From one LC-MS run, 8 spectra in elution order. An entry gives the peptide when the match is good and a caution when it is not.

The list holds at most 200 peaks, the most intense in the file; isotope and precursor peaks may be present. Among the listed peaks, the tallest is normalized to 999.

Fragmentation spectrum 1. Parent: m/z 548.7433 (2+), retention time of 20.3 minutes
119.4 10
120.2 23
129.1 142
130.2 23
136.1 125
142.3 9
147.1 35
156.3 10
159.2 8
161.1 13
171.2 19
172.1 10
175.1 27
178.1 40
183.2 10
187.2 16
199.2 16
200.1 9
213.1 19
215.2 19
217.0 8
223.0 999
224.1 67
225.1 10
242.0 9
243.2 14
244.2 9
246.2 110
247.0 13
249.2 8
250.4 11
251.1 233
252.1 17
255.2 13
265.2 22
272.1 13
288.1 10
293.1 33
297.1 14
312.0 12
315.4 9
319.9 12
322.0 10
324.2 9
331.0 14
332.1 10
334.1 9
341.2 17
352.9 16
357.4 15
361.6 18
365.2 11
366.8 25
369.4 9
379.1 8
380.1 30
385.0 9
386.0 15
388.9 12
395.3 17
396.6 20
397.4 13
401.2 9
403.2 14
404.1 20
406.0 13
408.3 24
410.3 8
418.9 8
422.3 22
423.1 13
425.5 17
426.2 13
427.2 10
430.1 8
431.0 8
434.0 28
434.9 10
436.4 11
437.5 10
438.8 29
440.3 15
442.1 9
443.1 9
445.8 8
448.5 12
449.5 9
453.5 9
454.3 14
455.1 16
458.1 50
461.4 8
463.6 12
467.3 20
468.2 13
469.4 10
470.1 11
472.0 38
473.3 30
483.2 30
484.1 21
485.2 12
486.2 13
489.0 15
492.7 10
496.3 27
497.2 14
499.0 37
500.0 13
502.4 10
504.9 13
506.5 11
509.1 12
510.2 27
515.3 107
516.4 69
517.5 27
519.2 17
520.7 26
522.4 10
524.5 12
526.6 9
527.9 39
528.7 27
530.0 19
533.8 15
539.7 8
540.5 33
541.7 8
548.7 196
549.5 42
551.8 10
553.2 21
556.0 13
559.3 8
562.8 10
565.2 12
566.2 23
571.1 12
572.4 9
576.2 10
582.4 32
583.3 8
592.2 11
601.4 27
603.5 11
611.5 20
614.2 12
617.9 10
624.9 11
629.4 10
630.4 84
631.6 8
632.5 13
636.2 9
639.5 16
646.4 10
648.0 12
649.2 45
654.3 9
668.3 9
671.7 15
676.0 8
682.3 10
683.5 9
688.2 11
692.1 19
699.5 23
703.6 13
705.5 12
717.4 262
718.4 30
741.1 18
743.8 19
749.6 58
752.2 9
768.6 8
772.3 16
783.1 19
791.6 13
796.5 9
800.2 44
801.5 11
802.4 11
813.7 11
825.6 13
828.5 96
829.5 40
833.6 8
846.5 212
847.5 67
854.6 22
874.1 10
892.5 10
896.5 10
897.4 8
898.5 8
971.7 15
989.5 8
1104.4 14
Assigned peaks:
223.0: a2
717.4: y7
251.1: b2
846.5: y8
129.1: y1-H2O
136.1: Imm-Y
246.2: y2
515.3: y5
828.5: y8-H2O
630.4: y6
847.5: y8 13C
458.1: y4
829.5: y8-H2O 13C
147.1: y1
582.4: b5
380.1: b3
467.3: b4
631.6: y6 13C
583.3: b5 13C
Hits: {"SYESN[+0.9840]GPDVK": "secure"}
Precursor mass error: +0.0 ppm

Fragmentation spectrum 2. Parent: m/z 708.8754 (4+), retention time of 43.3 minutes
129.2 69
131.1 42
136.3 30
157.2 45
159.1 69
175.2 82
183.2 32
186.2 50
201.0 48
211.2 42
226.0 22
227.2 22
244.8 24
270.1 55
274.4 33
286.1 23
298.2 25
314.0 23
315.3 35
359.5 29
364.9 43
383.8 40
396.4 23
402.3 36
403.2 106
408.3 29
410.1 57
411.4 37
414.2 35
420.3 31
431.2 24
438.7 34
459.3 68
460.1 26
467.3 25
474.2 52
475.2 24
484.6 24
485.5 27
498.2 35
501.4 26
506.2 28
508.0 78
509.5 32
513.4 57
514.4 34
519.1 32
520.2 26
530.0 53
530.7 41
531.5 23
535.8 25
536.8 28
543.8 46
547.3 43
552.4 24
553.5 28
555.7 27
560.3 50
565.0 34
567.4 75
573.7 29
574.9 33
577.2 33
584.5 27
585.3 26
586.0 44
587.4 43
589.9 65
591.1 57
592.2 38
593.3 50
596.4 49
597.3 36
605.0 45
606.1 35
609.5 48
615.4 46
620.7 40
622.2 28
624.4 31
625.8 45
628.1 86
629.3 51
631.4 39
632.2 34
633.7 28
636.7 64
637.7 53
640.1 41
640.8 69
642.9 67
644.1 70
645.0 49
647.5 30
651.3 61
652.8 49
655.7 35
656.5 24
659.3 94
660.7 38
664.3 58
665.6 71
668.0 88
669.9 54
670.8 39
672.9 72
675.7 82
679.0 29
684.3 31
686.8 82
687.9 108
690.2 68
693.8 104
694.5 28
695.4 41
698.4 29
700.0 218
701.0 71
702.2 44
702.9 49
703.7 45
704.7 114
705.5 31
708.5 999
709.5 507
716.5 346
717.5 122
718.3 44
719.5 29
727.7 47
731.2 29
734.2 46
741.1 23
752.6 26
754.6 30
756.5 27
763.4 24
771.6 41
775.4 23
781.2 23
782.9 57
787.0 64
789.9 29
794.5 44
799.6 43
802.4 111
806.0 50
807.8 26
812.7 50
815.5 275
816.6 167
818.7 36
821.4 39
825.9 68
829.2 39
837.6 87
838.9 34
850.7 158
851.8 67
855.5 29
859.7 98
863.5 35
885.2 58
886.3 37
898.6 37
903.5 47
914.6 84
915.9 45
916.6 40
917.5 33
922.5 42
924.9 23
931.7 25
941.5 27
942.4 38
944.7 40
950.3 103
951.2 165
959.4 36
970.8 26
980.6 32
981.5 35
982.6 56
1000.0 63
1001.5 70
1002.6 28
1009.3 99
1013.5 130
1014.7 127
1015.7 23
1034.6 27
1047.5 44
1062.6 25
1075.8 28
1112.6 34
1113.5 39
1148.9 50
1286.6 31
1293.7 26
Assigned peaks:
716.5: y6
815.5: y7
816.6: y7 13C
850.7: b17-H2O++
717.5: y6 13C
1009.3: b20++
859.7: b17++
659.3: y5
914.6: y8
175.2: y1
1001.5: y9
159.1: b2
1047.5: b11
829.2: y15++
402.3: y3
863.5: b9
274.4: y2
647.5: b7
1002.6: y9 13C
501.4: y9++
Hits: {"SATGTKTDTALKETPQSISVVGEQQVR isolated at M+1": "secure"}

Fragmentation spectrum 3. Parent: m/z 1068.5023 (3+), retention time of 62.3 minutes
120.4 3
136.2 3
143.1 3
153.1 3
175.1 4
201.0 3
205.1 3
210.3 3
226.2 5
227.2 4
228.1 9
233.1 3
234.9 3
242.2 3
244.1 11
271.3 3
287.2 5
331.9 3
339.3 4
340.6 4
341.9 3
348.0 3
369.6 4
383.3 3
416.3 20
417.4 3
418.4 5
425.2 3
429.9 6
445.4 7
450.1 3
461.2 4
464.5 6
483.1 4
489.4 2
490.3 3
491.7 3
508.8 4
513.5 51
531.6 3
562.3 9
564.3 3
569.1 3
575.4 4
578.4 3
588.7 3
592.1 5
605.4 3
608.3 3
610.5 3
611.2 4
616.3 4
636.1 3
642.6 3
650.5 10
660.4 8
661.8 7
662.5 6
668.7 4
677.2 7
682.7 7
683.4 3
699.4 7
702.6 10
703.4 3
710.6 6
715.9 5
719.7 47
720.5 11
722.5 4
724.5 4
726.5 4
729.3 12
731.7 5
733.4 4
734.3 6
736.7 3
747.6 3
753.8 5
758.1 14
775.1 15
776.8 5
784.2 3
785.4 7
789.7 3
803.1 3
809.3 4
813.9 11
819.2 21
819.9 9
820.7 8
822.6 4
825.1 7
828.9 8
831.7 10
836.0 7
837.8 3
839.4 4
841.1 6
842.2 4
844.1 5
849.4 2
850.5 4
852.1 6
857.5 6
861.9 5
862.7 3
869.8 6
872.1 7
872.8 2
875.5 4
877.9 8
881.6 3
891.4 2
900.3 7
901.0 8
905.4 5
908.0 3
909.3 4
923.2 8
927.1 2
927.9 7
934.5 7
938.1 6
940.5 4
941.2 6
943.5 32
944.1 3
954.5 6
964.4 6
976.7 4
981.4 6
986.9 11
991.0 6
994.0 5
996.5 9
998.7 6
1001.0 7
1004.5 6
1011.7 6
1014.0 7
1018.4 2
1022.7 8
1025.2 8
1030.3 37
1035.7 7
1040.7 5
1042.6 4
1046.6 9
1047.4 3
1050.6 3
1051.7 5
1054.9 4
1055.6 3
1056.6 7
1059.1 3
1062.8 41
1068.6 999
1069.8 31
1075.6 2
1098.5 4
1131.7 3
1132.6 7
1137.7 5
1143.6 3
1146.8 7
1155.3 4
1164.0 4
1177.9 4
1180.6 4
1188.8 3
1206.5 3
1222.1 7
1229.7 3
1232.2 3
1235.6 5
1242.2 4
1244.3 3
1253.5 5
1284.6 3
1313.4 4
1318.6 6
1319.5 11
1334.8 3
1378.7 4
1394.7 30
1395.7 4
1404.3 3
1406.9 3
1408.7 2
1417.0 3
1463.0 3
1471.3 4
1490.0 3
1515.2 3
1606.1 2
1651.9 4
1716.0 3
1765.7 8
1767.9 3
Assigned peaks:
513.5: y9++
719.7: y13++
1030.3: y28+++
943.5: y17++
819.2: y22+++
416.3: y3
729.3: y20+++
562.3: b5
1765.7: b16
1001.0: y18++
699.4: y6
1318.6: b12
841.1: y15++
869.8: y16++
776.8: y14++
175.1: y1
616.3: b6-NH3
417.4: y3 13C
1075.6: b10
1018.4: b9
927.1: b17++
Hits: {"DFNANADRNGQDFGQDSPLDVARPADLQR isolated at M+1": "uncertain", "DFNANADRN[+0.9840]GQDFGQDSPLDVARPADLQR": "outside chance"}
A deamidated peptide is hard to tell from a heavier isotope of the unmodified one.

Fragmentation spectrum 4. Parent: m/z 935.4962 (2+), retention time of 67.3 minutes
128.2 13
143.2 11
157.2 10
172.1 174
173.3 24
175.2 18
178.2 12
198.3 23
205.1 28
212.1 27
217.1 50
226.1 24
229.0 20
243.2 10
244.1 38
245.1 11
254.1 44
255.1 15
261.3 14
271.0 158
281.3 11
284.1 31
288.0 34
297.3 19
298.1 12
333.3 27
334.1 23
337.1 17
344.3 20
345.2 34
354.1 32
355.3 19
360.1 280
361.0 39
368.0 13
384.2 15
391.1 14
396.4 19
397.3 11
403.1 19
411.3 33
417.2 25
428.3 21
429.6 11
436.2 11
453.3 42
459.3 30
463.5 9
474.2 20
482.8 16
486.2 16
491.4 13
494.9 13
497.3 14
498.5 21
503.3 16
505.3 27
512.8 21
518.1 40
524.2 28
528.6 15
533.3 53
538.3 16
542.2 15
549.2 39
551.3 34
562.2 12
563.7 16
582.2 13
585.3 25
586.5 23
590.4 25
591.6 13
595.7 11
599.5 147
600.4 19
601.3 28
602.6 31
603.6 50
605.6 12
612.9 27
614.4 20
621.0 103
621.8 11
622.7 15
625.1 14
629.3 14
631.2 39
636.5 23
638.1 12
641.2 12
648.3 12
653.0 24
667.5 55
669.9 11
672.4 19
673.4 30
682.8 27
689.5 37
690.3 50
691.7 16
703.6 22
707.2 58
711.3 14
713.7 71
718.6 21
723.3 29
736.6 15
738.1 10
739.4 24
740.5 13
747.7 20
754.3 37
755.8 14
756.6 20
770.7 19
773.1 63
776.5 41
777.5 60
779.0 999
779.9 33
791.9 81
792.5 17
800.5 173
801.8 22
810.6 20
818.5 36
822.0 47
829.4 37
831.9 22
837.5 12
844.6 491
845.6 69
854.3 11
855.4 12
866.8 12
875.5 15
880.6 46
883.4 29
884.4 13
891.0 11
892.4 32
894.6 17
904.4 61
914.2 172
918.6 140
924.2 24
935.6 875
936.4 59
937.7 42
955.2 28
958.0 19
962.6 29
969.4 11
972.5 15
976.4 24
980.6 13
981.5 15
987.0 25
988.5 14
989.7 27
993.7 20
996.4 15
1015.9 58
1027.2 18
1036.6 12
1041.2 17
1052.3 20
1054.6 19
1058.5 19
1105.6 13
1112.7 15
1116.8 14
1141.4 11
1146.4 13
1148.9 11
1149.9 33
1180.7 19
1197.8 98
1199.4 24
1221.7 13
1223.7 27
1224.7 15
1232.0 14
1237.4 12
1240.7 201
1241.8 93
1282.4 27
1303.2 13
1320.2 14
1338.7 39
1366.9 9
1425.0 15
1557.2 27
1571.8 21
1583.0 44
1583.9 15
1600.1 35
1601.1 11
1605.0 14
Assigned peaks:
844.6: y8
1240.7: y11
172.1: b2
800.5: y14++
271.0: b3
621.0: y11++
1241.8: y11 13C
791.9: b15++ or y14-H2O++
845.6: y8 13C
533.3: y5
254.1: b3-NH3
1338.7: y12-NH3
345.2: y3
1223.7: y11-NH3
Hits: {"NGVPFDPQK[+43.0058]PTITSGIR": "probable"}
Precursor mass error: +1.8 ppm

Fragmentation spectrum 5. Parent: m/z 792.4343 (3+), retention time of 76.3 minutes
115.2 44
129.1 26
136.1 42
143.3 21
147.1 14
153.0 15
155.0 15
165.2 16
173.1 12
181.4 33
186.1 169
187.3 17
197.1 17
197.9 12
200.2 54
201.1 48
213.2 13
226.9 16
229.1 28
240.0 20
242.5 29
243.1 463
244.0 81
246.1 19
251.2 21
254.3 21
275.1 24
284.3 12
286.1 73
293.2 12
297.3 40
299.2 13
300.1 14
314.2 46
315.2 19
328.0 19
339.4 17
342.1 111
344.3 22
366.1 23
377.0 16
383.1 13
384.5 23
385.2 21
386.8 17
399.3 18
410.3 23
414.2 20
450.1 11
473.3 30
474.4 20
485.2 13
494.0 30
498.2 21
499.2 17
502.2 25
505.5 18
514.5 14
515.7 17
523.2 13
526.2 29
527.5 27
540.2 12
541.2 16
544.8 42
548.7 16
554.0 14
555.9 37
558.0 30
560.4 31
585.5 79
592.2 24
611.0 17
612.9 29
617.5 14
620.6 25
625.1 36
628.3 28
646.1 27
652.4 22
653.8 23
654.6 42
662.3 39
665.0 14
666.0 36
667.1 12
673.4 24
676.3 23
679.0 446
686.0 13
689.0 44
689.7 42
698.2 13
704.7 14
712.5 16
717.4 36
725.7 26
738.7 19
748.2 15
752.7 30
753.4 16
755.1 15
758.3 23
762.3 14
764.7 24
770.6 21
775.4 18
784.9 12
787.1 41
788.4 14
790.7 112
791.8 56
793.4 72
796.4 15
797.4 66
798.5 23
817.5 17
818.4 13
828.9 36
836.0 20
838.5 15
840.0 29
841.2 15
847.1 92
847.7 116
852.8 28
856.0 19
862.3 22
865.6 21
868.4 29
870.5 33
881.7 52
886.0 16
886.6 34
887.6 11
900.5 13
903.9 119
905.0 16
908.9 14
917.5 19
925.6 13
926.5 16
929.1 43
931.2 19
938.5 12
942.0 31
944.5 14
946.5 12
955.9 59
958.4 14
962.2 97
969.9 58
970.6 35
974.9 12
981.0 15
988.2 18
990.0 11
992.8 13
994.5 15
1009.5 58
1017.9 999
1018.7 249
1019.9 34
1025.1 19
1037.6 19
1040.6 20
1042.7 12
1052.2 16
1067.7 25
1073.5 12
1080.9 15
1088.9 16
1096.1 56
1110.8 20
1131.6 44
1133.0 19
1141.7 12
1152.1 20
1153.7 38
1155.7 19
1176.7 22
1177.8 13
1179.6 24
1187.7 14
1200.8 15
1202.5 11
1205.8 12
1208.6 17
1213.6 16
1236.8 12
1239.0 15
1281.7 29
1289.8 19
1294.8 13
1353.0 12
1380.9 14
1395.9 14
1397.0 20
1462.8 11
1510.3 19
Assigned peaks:
1017.9: y18++
243.1: b3
679.0: y18+++
186.1: b2
903.9: y16++
342.1: b4
847.1: y15++
797.4: y7
115.2: b1
1153.7: y10
1281.7: y11
798.5: y7 13C
Hits: {"[+43.0058]-AAGVPMIIAINKIDKPDANPQR": "probable"}
Precursor mass error: +0.8 ppm

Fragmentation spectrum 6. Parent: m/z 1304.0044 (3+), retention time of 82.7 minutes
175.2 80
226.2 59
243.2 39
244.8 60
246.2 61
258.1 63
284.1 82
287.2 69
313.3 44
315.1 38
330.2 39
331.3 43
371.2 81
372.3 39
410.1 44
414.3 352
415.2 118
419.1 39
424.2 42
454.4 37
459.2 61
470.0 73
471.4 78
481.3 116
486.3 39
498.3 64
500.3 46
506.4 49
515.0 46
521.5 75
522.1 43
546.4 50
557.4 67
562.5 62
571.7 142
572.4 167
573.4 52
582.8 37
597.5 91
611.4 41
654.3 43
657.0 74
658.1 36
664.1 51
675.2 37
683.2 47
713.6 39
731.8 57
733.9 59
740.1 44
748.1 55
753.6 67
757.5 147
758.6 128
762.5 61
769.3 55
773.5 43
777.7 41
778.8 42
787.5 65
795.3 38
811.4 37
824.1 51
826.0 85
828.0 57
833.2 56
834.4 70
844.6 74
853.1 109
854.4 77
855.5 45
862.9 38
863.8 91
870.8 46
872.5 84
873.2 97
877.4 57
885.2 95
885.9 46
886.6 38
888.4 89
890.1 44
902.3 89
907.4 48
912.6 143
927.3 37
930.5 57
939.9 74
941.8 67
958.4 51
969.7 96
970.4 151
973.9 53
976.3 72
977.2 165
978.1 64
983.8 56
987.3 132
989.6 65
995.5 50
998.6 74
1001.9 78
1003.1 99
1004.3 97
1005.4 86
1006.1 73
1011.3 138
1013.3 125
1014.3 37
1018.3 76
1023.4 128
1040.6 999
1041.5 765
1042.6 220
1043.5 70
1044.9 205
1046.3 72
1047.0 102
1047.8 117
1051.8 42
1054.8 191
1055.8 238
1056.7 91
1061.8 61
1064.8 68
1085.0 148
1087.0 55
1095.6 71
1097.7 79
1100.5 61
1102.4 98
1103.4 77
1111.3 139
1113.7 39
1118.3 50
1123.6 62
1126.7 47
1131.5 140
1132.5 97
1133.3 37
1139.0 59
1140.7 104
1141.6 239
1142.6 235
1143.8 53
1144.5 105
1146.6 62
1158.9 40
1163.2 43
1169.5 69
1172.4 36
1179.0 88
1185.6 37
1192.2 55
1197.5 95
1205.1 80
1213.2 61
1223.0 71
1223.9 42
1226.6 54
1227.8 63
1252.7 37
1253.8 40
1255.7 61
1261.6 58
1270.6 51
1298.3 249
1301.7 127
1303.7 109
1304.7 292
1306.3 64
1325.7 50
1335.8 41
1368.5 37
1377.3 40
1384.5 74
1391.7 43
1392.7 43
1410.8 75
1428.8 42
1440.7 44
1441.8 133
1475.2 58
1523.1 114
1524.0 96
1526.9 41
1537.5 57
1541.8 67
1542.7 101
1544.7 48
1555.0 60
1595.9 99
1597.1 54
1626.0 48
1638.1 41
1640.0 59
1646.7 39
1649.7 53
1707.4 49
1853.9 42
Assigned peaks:
1040.6: y11
1041.5: y11 13C
414.3: y4
1298.3: precursor-H2O+++
1141.6: y12
572.4: y6
977.2: b19++
757.5: y8
912.6: b18++
415.2: y4 13C
481.3: b5-H2O
872.5: y9
175.2: y1
1410.8: b13
287.2: b3
1123.6: y12-H2O
246.2: y2
573.4: y6 13C
1440.7: y15
1113.7: b10
Hits: {"TQGLVVQ[+0.9840]TREPVTLDGGAEGVLFTGELTPADGQGTPAAR": "favoured", "TQGLVVQTREPVTLDGGAEGVLFTGELTPADGQGTPAAR isolated at M+1": "outside chance", "TQ[+0.9840]GLVVQTREPVTLDGGAEGVLFTGELTPADGQGTPAAR": "outside chance"}

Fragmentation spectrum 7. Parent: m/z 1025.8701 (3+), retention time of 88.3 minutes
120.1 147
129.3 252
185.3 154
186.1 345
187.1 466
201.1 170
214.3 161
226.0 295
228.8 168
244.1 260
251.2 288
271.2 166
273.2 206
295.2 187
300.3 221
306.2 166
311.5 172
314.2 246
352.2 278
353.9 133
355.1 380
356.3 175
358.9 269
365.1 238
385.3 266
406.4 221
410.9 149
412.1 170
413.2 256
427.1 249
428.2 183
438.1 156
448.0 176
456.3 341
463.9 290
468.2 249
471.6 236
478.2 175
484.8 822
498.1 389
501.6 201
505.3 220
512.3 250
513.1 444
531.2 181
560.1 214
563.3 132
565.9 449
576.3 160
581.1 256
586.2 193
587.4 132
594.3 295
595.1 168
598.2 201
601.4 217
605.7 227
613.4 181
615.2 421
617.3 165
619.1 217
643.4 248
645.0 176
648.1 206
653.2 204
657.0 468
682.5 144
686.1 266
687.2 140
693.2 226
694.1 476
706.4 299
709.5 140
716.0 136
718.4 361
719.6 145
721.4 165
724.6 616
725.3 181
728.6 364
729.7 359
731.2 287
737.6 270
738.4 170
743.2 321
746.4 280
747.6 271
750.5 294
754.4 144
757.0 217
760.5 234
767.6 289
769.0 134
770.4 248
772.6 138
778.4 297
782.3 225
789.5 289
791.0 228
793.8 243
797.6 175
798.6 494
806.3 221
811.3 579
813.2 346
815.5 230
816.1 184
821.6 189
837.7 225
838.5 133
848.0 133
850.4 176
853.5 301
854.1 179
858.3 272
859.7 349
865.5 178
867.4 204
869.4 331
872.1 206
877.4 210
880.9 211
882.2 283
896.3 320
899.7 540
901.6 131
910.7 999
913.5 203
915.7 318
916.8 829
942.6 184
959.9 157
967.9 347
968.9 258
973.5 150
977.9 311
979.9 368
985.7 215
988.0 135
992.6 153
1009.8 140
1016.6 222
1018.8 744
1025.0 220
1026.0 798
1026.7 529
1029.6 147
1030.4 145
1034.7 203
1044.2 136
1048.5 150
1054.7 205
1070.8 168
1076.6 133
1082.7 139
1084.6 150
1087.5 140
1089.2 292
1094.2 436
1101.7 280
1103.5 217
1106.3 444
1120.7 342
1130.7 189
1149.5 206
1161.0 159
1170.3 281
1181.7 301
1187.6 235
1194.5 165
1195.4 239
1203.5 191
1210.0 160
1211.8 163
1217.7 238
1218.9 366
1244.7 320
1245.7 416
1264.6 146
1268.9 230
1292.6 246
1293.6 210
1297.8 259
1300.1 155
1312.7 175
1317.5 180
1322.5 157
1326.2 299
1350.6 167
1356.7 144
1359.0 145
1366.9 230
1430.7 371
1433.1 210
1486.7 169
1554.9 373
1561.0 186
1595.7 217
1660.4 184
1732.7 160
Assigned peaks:
484.8: y9++
565.9: b10++
615.2: b11++
718.4: b6
853.5: b15++
815.5: b7
1268.9: y13
1130.7: y22++ or b10
1211.8: y12
120.1: Imm-F
1082.7: y11
Hits: {"ARTFELPEGEVTVFETGEGGPAAEVQLLK isolated at M+1": "uncertain"}

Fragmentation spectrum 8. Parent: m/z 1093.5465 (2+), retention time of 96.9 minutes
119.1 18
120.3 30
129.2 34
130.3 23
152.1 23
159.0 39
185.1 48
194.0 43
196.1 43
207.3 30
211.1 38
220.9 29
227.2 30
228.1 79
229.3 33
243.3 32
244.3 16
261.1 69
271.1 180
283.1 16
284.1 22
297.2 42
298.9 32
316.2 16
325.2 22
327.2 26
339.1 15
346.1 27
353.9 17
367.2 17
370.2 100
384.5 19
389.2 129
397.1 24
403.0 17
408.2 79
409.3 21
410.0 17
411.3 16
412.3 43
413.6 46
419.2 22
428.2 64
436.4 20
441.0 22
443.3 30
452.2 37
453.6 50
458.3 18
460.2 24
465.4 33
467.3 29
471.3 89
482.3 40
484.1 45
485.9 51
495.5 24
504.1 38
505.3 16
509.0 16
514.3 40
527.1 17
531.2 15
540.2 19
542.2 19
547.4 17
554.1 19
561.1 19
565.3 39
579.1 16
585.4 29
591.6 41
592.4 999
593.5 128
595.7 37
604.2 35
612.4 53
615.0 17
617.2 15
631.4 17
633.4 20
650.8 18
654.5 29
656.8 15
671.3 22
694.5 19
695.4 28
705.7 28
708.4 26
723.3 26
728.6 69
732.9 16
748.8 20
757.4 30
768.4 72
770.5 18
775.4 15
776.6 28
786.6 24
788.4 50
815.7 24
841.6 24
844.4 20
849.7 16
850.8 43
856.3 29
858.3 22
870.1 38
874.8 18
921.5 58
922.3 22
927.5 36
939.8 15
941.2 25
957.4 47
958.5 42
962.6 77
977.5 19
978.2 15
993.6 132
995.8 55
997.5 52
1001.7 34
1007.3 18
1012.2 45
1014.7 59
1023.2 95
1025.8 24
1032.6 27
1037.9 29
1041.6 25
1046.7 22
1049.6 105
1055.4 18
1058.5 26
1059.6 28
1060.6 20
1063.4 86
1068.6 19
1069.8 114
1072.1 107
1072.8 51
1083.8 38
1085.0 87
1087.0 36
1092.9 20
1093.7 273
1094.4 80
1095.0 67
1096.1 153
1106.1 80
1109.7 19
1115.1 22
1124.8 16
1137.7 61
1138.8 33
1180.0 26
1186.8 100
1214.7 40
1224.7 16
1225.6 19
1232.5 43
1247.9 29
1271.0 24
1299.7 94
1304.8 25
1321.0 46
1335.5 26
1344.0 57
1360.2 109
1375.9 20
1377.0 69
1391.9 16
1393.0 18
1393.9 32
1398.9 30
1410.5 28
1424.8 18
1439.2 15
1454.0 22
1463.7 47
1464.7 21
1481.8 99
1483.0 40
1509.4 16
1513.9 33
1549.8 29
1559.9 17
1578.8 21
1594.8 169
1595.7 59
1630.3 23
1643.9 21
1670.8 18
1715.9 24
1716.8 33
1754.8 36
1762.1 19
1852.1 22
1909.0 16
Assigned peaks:
592.4: y6
271.1: b2
1594.8: b14
593.5: y6 13C
1049.6: y10
1186.8: y11
370.2: b3
1481.8: b13
1299.7: y12
471.3: b4
408.2: y4
962.6: y9
1137.7: b10
1595.7: b14 13C
788.4: b7
1463.7: b13-H2O
129.2: y1-H2O
1138.8: b10 13C
1513.9: y14
120.3: Imm-F
443.3: a4
776.6: y8
1032.6: y10-NH3
1715.9: y16
495.5: y5
409.3: y4 13C
Hits: {"[+43.0058]-VQVTSDDVIHSWAIPSFGGK": "probable"}
Precursor mass error: -0.9 ppm

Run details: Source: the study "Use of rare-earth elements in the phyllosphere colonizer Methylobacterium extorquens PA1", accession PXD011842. Species of origin: Methylorubrum extorquens PA1. Enzyme used for proteolysis: trypsin. Instrument: Orbitrap Fusion, HCD. Fragments were measured at unit resolution, so match them within 0.5 m/z.